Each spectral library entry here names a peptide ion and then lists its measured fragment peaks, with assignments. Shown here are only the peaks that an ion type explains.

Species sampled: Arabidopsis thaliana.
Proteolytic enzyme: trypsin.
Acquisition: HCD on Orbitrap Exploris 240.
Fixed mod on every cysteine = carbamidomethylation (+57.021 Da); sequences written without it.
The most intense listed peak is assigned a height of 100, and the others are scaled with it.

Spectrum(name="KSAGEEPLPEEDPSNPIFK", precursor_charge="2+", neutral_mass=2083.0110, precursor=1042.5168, data=[(120.081, 71.3, "F immonium"), (129.103, 47.4, "y1-H2O"), (130.087, 12.1, "y1-NH3"), (147.113, 35.7, "y1"), (294.181, 47.3, "y2"), (471.174, 14.4, "PEED internal"), (473.236, 22.2, "b5"), (504.321, 59.7, "y4"), (584.276, 11.6, "b11(2+)"), (601.337, 66.7, "y5-NH3"), (602.274, 60.5, "b6"), (690.329, 10.0, "b13(2+)"), (782.358, 13.4, "b15-NH3(2+)"), (784.426, 15.8, "y7-H2O"), (802.453, 100.0, "y7"), (812.415, 64.7, "b8"), (917.474, 13.3, "y8"), (1034.009, 15.6, "precursor-NH3(2+)"), (1046.510, 12.2, "y9"), (1150.533, 10.8, "b11-NH3"), (1167.544, 30.1, "b11"), (1272.607, 71.4, "y11"), (1282.582, 59.0, "b12"), (1379.611, 20.4, "b13"), (1482.762, 50.7, "y13"), (1483.760, 56.3, "y13 isotope"), (1580.709, 23.7, "b15"), (1611.804, 12.7, "y14")])
Chance of being right: 0.99

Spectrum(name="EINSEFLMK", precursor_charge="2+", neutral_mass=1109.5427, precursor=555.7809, data=[(120.081, 100.0, "F immonium"), (129.103, 67.2, "y1-H2O"), (130.087, 38.6, "y1-NH3"), (147.113, 73.1, "y1"), (215.140, 98.5, "a2"), (225.125, 15.2, "b2-H2O"), (243.136, 10.5, "b2"), (261.128, 10.7, "y2-NH3"), (278.154, 33.7, "y2"), (339.167, 7.9, "b3-H2O"), (364.153, 6.8, "SEF internal"), (390.202, 7.5, "EFL internal"), (391.238, 10.9, "y3"), (478.195, 10.0, "NSEF internal"), (546.776, 11.8, "precursor-H2O(2+)"), (667.351, 8.0, "y5"), (754.380, 20.8, "y6"), (868.428, 36.2, "y7"), (964.448, 7.2, "b8")])
Chance of being right: 0.99